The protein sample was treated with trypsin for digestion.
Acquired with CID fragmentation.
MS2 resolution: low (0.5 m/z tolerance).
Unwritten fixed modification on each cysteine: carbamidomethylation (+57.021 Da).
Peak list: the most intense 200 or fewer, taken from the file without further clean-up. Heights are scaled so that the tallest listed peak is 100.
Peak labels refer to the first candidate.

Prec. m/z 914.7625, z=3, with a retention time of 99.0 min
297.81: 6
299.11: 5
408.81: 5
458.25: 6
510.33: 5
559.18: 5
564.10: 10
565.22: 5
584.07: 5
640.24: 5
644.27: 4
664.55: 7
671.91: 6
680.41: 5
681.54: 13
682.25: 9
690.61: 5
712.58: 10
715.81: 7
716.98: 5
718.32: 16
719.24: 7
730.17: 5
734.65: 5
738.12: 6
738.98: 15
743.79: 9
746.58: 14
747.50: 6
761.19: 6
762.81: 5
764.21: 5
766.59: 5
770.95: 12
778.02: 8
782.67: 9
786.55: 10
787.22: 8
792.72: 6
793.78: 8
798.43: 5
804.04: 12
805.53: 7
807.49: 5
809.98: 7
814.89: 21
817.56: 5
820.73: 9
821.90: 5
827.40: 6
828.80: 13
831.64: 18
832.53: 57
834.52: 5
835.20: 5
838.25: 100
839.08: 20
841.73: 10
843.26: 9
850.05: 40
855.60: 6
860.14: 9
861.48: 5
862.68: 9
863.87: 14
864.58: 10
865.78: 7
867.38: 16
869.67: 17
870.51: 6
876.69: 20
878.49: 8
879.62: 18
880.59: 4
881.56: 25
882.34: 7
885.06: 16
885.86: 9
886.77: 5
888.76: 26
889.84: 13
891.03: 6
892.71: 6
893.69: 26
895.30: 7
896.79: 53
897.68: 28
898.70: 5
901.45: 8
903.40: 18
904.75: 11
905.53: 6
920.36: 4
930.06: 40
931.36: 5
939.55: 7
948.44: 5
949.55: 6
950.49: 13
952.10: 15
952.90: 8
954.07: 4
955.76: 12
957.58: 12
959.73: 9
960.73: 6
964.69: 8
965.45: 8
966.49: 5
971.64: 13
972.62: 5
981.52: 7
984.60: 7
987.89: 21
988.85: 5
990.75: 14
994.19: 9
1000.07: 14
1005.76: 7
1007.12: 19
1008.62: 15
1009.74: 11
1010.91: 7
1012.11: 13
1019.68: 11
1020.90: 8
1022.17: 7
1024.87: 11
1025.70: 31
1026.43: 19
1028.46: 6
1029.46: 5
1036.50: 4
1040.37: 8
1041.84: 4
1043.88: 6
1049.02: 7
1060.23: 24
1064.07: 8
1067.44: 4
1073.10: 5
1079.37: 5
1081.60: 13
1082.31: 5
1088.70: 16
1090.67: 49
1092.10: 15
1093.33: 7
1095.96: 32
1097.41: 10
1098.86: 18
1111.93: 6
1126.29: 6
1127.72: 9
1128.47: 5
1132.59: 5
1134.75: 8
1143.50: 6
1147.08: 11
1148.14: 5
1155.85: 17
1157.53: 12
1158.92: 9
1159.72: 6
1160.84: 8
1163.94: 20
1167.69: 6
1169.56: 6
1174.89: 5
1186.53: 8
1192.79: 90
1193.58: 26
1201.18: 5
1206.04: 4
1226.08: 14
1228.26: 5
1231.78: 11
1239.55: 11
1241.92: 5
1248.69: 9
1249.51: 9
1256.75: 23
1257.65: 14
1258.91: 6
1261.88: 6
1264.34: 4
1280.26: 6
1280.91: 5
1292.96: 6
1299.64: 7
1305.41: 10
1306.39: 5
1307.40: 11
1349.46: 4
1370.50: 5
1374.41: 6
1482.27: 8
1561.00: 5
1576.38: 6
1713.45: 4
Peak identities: 1025.70: y17++, 1090.67: y18++, 1163.94: y19++, 1256.75: y21++, 838.25: y21+++, 1192.79: y20++ or b20++
Best hit: TEQGFENMDYFTLDLEHIAEALR
Certainty: 90%
Matched intensity: 14% | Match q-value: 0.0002 | Precursor neutral mass: 2741.266 Da | Order not shown by the fragments: T1-E2, Q3-G4, N7-R23